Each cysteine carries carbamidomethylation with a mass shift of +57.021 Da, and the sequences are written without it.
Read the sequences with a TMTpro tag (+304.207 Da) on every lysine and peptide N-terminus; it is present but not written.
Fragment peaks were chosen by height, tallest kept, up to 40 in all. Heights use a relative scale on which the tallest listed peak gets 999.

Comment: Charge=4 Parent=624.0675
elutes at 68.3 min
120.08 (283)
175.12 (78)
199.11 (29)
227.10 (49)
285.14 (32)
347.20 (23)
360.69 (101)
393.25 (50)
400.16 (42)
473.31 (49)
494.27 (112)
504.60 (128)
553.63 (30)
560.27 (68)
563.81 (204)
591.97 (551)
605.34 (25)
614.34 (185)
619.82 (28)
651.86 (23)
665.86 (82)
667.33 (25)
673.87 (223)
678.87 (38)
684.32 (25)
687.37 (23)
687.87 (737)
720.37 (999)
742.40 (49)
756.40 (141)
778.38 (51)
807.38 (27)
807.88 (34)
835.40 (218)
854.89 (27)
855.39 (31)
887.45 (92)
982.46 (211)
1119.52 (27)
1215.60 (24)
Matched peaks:
ion	m/z
y1	175.12
y3	347.20
y4	494.27
y6	720.37
y6++	360.69
y7	835.40
y8	982.46
y9	1119.52
y9++	560.27
y11++	684.32
y14++	854.89
b2	473.31
b5++	393.25
b8++	563.81
b9++	614.34
b10++	687.87
b11++	756.40
b11+++	504.60
b12+++	553.63
b13++	887.45
b13+++	591.97
b15+++	667.33
b9-H2O++	605.34
b10-H2O++	678.87
prec-NH3++++	619.82
internal-PE-CO	199.11
internal-PE	227.10
internal-FH	285.14
internal-HFD	400.16
imm(F)	120.08
y14++ iso1	855.39
Proposed peptide: PAVGRPEDTFHFDPEFTAR (99%)
Monoisotopic mass: 2492.2409 Da
Precursor mass error: -0.0 ppm
Matched intensity: 90%
Order not shown by the fragments: P1-A2, V3-R5, P6-D8, P14-E15, T17-A18

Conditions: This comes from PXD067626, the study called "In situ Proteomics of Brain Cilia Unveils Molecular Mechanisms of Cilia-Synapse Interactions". The specimen is from Mus musculus. Experimental condition: extract: streptavidin-enriched biotinylated proteins; fraction: fraction 5. Protein cleavage by trypsin. Precursor fragmentation: HCD.